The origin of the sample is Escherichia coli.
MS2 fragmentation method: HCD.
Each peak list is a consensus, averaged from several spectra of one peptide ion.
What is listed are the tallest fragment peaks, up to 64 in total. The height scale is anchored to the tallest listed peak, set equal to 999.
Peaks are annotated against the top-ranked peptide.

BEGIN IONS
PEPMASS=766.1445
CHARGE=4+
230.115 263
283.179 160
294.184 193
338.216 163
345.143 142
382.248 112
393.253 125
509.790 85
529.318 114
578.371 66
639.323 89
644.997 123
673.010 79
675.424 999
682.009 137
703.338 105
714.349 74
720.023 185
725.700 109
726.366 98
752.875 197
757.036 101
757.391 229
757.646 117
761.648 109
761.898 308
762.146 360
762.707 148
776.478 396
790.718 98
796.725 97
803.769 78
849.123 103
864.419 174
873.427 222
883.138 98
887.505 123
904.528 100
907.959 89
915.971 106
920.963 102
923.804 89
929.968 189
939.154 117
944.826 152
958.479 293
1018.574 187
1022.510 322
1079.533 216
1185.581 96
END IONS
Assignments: 294.184 [y2 +FK], 393.253 [y3 +V], 578.371 [y5 +GK], 675.424 [y6 +P], 338.216 [y6²⁺], 776.478 [y7 +T], 904.528 [y8 +Q], 1018.574 [y9 +N], 509.790 [y9²⁺], 849.123 [y24³⁺], 944.826 [y27³⁺ +DAT], 230.115 [b2 +TQ], 345.143 [b3 +D], 703.338 [b13²⁺], 752.875 [b14²⁺ +V], 873.427 [b17²⁺ +PGS], 929.968 [b18²⁺ +I], 958.479 [b19²⁺ +G], 639.323 [b19³⁺], 1022.510 [b20²⁺ +Q], 682.009 [b20³⁺], 1079.533 [b21²⁺ +N], 720.023 [b21³⁺], 762.707 [b22³⁺ +Q], 887.505 [y8-NH3], 864.419 [b17-H2O²⁺], 920.963 [b18-H2O²⁺], 1185.581 [b23-NH3²⁺], 761.648 [prec-H2O⁴⁺], 761.898 [prec-NH3⁴⁺], 283.179 [internal-PGK], 382.248 [internal-PGKV], 529.318 [internal-PGKVF], 762.146 [prec-NH3⁴⁺+i]
Top hit: TQDATHGNSLSHRVPGSIGQNQTPGKVFK
Confidence in the match: almost certain, 99%
Molecular formula: C130H209N43O43 | Calculated monoisotopic mass: 3060.5489 Da | Species: Escherichia coli | Stretches of unproven order: T1-Q2, A4-T5, H6-R13, P15-S17, G25-K26, F28-K29